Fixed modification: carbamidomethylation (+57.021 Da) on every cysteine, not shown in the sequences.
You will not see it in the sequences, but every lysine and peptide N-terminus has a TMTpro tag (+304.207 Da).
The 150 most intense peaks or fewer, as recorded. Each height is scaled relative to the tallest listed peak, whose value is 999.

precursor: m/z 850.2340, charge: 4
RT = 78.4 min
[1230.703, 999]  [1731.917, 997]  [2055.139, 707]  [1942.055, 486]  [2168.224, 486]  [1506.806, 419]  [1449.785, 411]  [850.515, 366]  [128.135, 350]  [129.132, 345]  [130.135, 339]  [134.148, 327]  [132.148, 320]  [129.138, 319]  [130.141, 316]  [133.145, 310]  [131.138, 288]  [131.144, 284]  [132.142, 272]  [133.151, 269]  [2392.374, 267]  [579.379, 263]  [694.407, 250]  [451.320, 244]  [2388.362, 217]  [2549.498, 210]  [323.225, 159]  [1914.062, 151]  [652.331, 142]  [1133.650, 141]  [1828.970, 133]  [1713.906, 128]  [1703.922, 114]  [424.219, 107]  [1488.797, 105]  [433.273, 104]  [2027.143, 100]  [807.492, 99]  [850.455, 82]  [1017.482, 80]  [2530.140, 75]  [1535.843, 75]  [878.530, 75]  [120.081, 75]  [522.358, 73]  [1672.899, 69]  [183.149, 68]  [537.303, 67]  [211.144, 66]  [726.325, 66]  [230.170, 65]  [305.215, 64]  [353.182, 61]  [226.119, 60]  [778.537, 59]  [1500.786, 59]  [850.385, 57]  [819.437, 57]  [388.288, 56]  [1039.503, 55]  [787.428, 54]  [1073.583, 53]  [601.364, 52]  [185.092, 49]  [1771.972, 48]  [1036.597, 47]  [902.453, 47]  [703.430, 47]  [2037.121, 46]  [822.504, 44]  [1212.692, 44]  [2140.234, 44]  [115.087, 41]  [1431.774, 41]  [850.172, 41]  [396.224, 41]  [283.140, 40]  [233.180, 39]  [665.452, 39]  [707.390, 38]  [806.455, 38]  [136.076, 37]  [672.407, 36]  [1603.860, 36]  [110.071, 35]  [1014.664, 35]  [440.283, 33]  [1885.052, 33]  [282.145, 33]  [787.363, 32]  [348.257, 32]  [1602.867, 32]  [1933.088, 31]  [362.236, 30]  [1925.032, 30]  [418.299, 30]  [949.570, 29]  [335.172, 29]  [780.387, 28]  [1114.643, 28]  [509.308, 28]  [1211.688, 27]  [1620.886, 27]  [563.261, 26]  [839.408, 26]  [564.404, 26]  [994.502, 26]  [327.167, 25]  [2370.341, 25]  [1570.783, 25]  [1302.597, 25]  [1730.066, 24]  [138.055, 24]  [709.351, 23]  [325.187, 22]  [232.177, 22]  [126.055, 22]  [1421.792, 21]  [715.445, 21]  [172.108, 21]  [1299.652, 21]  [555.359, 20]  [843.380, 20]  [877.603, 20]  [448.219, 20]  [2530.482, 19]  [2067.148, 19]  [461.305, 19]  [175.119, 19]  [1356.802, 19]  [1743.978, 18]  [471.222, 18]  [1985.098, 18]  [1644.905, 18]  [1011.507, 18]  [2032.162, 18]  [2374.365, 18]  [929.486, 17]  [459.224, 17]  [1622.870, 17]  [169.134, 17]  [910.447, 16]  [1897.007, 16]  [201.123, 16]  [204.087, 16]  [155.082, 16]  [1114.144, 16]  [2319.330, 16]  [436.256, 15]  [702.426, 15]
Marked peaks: 451.320 = y1 +K, 522.358 = y2 +A, 579.379 = y3 +G, 694.407 = y4 +D, 807.492 = y5 +L, 878.530 = y6 +A, 949.570 = y7 +A, 1036.597 = y8 +S, 1133.650 = y9 +P, 1230.703 = y10 +P, 362.236 = b1 +G, 433.273 = b2 +A, 601.364 = b4 +PA, 672.407 = b5 +A, 787.428 = b6 +D, 902.453 = b7 +D, 1017.482 = b8 +D, 1449.785 = b9 +K, 1506.806 = b10 +G, 1603.860 = b11 +P, 1731.917 = b12 +Q, 1828.970 = b13 +P, 1942.055 = b14 +L, 2055.139 = b15 +L, 2168.224 = b16 +L, 1212.692 = y10-18, 1431.774 = b9-18, 1488.797 = b10-18, 1713.906 = b12-18, 1925.032 = b14-17, 2037.121 = b15-18, 1421.792 = a9, 1703.922 = a12, 1914.062 = a14, 2027.143 = a15, 2140.234 = a16, 155.082 = internal-GP, 183.149 = internal-PL-28, 185.092 = internal-PS, 211.144 = internal-PL, 226.119 = internal-PQ, 282.145 = internal-PPS, 283.140 = internal-GPQ, 327.167 = internal-PSAA, 353.182 = internal-PPSA, 424.219 = internal-PPSAA, 436.256 = internal-PQPL, 537.303 = internal-PPSAAL, 715.445 = internal-KGPQ, 305.215 = intact tag, 128.135 = tag reporter, 129.132 = tag reporter, 129.138 = tag reporter, 130.135 = tag reporter, 130.141 = tag reporter, 131.138 = tag reporter, 131.144 = tag reporter, 132.142 = tag reporter, 132.148 = tag reporter, 133.145 = tag reporter, 133.151 = tag reporter, 134.148 = tag reporter
Possible identities:
* GAPAADDDKGPQPLLLPPSAALDGAK [confident]
Mods: only the fixed ones
Chemical formula: C133[13C]21H252N32[15N]6O46
Calculated monoisotopic mass: 3396.9075 Da
Mass error: -0.2 ppm
Explained intensity: 74%
Bond coverage: 24 of 25
Taxon: Rattus norvegicus
Order not shown by the fragments: P3-A4

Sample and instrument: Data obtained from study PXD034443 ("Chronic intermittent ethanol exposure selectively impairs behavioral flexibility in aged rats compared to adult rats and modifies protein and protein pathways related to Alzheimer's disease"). The sample comes from Rattus norvegicus. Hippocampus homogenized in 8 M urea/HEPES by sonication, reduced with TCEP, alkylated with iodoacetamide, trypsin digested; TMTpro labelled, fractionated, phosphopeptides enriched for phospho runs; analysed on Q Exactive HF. Sample details: material: hippocampus; time: aged (70 weeks old at start); tmt mix: ethanol gavage and water gavage rats; fraction: 3. enzyme=trypsin. Data acquired on Q Exactive HF.